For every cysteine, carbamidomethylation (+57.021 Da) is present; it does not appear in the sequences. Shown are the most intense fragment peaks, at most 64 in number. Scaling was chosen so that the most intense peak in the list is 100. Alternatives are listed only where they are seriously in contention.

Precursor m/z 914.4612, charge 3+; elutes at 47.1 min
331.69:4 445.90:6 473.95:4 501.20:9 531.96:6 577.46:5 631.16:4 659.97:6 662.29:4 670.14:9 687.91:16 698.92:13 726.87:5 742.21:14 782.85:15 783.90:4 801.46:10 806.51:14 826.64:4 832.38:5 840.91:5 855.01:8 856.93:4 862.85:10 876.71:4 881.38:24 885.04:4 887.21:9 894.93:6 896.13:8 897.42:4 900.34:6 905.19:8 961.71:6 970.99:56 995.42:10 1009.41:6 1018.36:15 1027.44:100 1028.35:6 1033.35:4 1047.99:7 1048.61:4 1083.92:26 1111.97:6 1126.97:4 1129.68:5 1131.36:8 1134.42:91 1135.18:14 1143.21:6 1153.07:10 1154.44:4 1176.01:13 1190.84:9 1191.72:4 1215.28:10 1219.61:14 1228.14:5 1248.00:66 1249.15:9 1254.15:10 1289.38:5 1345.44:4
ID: VFGGLTLLDTLQSQDGIAAM[Oxidation]KEDM[Oxidation]R, probability 99%
Chemical formula: C116H193N31O41S2; Intensity explained: 64%; Bond coverage: 13 of 24; From protein: Ribonucleoside-diphosphate reductase subunit beta (C8U37_12322, A0A2T5IBP8); Residues: 59-83
Interpreted peaks: y6 = 840.91, y12(2+) = 698.92, y13(2+) = 742.21, y14(2+) = 806.51, y15(2+) = 862.85, y17(2+) = 970.99, y18(2+) = 1027.44, y19(2+) = 1083.92, y20(2+) = 1134.42, y21(2+) = 1190.84, y22(2+) = 1219.61, y23(2+) = 1248.00, y24(3+) = 881.38, b5 = 473.95, b7 = 687.91, b13 = 1345.44, y7-NH3 = 894.93, y18-H2O(2+) = 1018.36, b7-H2O = 670.14, y10 or b22(2+) = 1153.07

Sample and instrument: Sampled organism(s): Trichococcus patagoniensis. Experimental condition: strain: DSM 18806T; material: cells; treatment: growth at 0 °C; extract: French press lysate, in-gel tryptic digest; fraction: gel slice c. The proteins were cleaved with trypsin. The instrument in this experiment was LTQ Orbitrap; ions were fragmented by CID. Low-resolution MS/MS; allow 0.5 m/z on fragment masses.